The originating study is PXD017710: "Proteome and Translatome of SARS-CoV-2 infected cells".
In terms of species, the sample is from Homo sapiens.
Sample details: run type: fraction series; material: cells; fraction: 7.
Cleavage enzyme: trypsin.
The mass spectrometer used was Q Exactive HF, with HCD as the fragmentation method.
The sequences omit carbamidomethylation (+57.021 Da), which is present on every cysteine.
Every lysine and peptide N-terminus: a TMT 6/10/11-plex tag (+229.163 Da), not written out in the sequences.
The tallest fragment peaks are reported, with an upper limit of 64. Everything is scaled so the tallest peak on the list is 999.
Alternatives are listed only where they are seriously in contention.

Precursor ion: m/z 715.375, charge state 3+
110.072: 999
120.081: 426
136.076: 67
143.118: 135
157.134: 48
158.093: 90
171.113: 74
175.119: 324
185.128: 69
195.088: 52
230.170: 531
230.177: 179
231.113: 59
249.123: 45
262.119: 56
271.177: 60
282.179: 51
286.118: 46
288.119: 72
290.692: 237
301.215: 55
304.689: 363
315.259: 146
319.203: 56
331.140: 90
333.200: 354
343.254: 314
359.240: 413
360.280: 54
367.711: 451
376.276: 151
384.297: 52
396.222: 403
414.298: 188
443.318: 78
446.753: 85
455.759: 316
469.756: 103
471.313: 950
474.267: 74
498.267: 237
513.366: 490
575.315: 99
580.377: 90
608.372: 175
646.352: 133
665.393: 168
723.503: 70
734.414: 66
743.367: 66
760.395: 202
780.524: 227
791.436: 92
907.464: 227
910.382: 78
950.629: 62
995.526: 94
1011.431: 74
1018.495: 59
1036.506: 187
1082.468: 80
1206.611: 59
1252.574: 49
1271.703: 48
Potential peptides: {"IQHGS[-18.0106]GFGIEFNATDALR": "fairly high"}
Mods: dehydration on S5 | Chemical formula: C93[13C]4H147N26[15N]O28 | Matched intensity: 75% | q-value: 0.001 | Protein: TIP41-like protein (TIPRL, O75663) | Location: 57-74 | Organism: Homo sapiens
Matched peaks: Imm-H = 110.072, Imm-F = 120.081, internal-GI-28 = 143.118, internal-AL-28 = 157.134, y1-17 = 158.093, internal-GI = 171.113, y1 = 175.119, internal-AL = 185.128, internal-HG = 195.088, cleaved tag = 230.170, internal-FN = 262.119, y2-17 = 271.177, internal-ATD = 288.119, b3^2 = 304.689, a1 = 315.259, internal-GS[-18.0106]GF = 331.140, b4^2 = 333.200, b1 = 343.254, y3 = 359.240, b5^2 = 367.711, b6^2 = 396.222, a2 = 443.318, b7^2 = 469.756, b2 = 471.313, y4 = 474.267, b8^2 = 498.267, y5 = 575.315, a3 = 580.377, b3 = 608.372, y6 = 646.352, b4 = 665.393, b5 = 734.414, y7-17 = 743.367, y7 = 760.395, b6 = 791.436, y8 = 907.464, b8 = 995.526, y9-18 = 1018.495, y9 = 1036.506, y11 = 1206.611